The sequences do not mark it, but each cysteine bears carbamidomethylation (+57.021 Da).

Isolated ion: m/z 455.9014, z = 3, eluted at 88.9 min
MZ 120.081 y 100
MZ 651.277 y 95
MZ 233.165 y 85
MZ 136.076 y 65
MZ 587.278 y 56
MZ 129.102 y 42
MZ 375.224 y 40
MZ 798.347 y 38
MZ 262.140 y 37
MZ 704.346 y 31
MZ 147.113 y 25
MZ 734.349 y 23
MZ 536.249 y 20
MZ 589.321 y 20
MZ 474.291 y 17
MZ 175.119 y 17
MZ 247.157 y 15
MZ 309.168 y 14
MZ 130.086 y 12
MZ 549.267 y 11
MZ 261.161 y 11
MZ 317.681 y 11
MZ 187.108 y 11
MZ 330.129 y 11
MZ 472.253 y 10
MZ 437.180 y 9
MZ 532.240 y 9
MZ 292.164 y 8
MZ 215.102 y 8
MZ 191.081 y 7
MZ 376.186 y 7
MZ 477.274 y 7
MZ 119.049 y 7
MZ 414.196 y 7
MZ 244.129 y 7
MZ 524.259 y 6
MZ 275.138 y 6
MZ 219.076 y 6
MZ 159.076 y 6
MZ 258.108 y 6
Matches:
  YKEQIDDVLDK: firm
Elemental formula: C60H96N14O22 | Matched intensity: 37% | Backbone bonds with an ion: 8 of 10 | Organism: Physcomitrium patens | Observed mass: 1364.682 Da
Fragment assignments:
147.11	y1
262.14	y2
375.22	y3
474.29	y4
589.32	y5
704.35	y6
292.16	b2
549.27	b4
275.14	b4++
129.10	y1-H2O
130.09	y1-NH3
244.13	y2-H2O
532.24	b4-NH3
330.13	int(DDV)
136.08	imm Y
Probably mixed in: LFDVM[Oxidation]DR, 2+, precursor 456.22. Ions: y1 175.12, b2 261.16, b3 376.19, y3 437.18, y4 536.25, y5 651.28, y6 798.35

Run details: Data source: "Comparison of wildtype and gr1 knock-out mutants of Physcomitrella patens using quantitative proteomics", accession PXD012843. Source organism: Physcomitrium patens. Sample conditions: material: protonema; treatment: high light; time: 1 h; mixed genotypes: wild type background (plastid roGFP2 sensor line) and gr1 knockout. Digestion: trypsin. Setup: Q Exactive, HCD.